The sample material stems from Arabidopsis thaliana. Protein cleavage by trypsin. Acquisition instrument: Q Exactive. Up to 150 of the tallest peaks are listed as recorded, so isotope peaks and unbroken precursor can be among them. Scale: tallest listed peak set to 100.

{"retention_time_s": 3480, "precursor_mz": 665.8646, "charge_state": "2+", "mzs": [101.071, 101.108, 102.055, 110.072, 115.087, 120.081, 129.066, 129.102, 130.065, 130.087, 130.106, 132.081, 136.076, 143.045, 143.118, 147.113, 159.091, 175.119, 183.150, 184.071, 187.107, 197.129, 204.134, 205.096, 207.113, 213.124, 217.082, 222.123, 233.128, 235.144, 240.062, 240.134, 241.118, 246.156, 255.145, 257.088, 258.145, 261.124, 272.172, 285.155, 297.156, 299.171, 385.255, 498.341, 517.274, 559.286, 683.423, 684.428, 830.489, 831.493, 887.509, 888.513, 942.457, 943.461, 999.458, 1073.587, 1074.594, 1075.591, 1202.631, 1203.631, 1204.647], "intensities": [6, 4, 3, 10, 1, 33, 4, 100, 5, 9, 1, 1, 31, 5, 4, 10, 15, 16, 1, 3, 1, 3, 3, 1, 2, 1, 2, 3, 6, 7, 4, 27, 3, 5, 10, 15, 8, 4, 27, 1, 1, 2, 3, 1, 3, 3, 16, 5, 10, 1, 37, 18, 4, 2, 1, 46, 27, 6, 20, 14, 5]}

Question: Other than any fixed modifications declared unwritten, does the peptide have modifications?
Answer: None to report.

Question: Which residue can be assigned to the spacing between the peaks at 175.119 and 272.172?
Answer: The distance between the peaks is 97.053, which fits the residue mass of proline (P), 97.053.

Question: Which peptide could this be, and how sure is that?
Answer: KEWGFGQLIPR, 99%

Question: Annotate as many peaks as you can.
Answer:
* 1073.587 = y9
* 887.509 = y8
* 120.081 = F immonium
* 1074.594 = y9 M+1
* 240.134 = b2-H2O
* 272.172 = y2
* 1202.631 = y10
* 888.513 = y8 M+1
* 175.119 = y1
* 683.423 = y6
* 159.091 = W immonium
* 1203.631 = y10 M+1
* 255.145 = y2-NH3
* 830.489 = y7
* 258.145 = b2
* 101.071 = Q immonium
* 1075.591 = y9 M+2
* 684.428 = y6 M+1
* 101.108 = a1
* 102.055 = E immonium
* 385.255 = y3
* 241.118 = b2-NH3
* 299.171 = internal GQL
* 831.493 = y7 M+1
* 498.341 = y4
* 205.096 = internal GF

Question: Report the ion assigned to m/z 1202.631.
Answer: The peak at m/z 1202.631 is the ion y10, which here means the last 10 residues (EWGFGQLIPR), charge 1+.

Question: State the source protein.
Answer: TRAF-like family protein (At5g26280, A0A1P8BA53), residues 178 to 188; number of other genes with the same peptide: 2.

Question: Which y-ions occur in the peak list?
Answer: y1, y2, y3, y4, y6, y7, y8, y9 and y10.